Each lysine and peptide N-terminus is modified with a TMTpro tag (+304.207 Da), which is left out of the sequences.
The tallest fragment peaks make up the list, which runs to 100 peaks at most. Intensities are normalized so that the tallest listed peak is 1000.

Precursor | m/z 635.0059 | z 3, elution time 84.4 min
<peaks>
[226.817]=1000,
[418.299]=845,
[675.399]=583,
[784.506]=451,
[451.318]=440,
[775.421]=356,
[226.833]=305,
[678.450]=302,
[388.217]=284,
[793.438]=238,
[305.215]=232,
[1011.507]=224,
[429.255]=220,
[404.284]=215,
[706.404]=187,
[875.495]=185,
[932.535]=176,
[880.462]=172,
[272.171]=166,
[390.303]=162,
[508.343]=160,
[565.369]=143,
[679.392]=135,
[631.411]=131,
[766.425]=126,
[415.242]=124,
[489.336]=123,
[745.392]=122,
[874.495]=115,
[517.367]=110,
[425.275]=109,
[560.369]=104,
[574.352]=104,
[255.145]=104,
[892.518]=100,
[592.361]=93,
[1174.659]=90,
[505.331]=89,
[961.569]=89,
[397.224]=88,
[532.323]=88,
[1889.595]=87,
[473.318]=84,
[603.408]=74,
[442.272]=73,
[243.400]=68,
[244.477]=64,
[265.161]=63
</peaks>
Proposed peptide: VTSNSVMNSFFIPR (confidence 0.99)
Mods: only the fixed ones | Formula: C79[13C]7H136N20[15N]2O24S | Calculated monoisotopic mass: 1901.9994 Da | Error: -1.9 ppm | Share of listed intensity explained: 28% | Cleavages seen: 11 of 13 | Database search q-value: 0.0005
Annotated peaks: y2-NH3 at 255.145, y2 at 272.171, cleaved tag at 305.215, b1 at 404.284, b2 at 505.331, y4 at 532.323, b3-H2O at 574.352, b3 at 592.361, y5 at 679.392, b4 at 706.404, y6 at 766.425, b5-H2O at 775.421, b5 at 793.438, b6-H2O at 874.495, y7 at 880.462, y8 at 1011.507

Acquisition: Cleaved with trypsin. Note that the instrument was Orbitrap Fusion Lumos.